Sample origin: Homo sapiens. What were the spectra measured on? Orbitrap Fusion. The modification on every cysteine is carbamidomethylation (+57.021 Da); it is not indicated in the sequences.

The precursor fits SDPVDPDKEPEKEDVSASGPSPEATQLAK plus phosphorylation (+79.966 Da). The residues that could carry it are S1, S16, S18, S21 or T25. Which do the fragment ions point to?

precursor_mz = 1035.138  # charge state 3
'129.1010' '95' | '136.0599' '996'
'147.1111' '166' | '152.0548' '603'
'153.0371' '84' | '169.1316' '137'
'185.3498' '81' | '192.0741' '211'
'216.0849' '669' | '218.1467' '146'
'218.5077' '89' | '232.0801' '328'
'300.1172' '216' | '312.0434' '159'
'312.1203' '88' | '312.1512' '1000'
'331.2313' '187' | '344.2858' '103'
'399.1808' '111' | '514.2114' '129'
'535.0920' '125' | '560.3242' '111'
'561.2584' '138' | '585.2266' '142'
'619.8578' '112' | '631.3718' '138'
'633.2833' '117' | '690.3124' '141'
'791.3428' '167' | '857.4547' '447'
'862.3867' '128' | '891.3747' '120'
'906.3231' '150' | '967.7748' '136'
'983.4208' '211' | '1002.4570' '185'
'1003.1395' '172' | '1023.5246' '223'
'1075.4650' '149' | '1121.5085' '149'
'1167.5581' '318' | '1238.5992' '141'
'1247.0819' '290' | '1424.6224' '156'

The modified site is S21, giving SDPVDPDKEPEKEDVSASGPS[+79.9663]PEATQLAK. Judged by y10^2 at 561.2584 and y10 at 1121.5085, the fit is to S21 and not to S18. The ions y5 at 560.3242, y6 at 631.3718 and y8 at 857.4547 fit S21 and not T25. The ions y10^2 at 561.2584, y12^2 at 633.2833 and y10 at 1121.5085 fit S21 and not S16.

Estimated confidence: confident
Peak assignments: 129.1010 [y1-H2O], 147.1111 [y1], 218.1467 [y2], 300.1172 [b3], 312.1512 [int(DPV)], 331.2313 [y3], 399.1808 [b4], 514.2114 [b5], 560.3242 [y5], 561.2584 [y10^2], 631.3718 [y6], 633.2833 [y12^2], 791.3428 [b14^2], 857.4547 [y8], 967.7748 [y27^3], 983.4208 [b9], 1002.4570 [p-H3PO4^3], 1023.5246 [y10-H3PO4], 1121.5085 [y10], 1238.5992 [y13-H3PO4], 1247.0819 [y23^2]